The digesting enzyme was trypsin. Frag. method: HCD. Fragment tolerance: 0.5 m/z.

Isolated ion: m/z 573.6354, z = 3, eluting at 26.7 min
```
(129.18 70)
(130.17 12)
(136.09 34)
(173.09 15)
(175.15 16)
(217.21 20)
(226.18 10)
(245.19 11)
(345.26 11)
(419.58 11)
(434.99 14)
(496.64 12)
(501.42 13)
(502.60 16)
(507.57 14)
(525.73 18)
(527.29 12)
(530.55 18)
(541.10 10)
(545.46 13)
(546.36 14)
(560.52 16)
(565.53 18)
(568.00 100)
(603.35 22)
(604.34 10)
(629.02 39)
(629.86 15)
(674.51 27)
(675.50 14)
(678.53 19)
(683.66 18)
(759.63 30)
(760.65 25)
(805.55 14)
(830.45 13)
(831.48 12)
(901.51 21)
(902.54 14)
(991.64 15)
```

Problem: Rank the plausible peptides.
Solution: EAYVHKSVMEELKR (prob. 99%)

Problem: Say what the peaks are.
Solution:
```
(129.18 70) ?
(130.17 12) ?
(136.09 34) imm(Y)
(173.09 15) a2
(175.15 16) y1
(217.21 20) ?
(226.18 10) ?
(245.19 11) ?
(345.26 11) ?
(419.58 11) ?
(434.99 14) ?
(496.64 12) y8 2+
(501.42 13) ?
(502.60 16) ?
(507.57 14) ?
(525.73 18) ?
(527.29 12) ?
(530.55 18) ?
(541.10 10) ?
(545.46 13) y4
(546.36 14) ?
(560.52 16) y9 2+
(565.53 18) ?
(568.00 100) precursor-H2O 3+
(603.35 22) ?
(604.34 10) ?
(629.02 39) y10 2+
(629.86 15) ?
(674.51 27) y5
(675.50 14) y5 13C
(678.53 19) y11 2+
(683.66 18) ?
(759.63 30) y12 2+
(760.65 25) ?
(805.55 14) y6
(830.45 13) ?
(831.48 12) ?
(901.51 21) ?
(902.54 14) ?
(991.64 15) y8
```

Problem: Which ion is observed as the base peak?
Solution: At m/z 568.00: precursor-H2O 3+, corresponding to the whole peptide after loss of water.